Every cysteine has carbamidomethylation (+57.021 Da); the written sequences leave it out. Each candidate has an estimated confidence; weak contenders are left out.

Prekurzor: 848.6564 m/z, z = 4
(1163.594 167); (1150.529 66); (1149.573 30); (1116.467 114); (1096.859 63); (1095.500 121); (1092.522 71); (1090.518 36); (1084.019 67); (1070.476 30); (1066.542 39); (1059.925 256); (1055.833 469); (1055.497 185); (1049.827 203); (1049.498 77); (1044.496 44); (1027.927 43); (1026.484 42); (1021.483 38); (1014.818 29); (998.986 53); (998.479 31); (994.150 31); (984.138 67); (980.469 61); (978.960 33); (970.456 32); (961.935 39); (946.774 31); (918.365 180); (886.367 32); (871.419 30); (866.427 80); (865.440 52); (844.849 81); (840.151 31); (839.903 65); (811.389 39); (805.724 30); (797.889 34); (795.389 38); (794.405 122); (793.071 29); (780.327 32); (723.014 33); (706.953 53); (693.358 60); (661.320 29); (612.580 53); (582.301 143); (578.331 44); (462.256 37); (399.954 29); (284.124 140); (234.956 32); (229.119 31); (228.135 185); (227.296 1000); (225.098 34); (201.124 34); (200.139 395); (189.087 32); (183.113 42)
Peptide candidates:
1. NLSQILSDREEIAHNM(ox)QSTLDDATDAW(kyn)GIK - speculative
Measured neutral mass: 3390.596 Da
Peak labels: a2 at 200.14 | b2 at 228.14 | y5 at 578.33 | y6 at 693.36 | y7 at 794.41 | y8 at 865.44 | y17++ at 961.94 | y9 at 980.47 | b17++ at 998.48 | b17++ M+1 at 998.99 | y27+++ at 1026.48 | y28+++ at 1055.50 | y28+++ M+1 at 1055.83 | b19-NH3++ at 1084.02 | b19++ at 1092.52 | y10 at 1095.50

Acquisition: The biological material was derived from Homo sapiens. Digestion was done with trypsin. The spectra come from Orbitrap Exploris 480, and fragmentation was by HCD.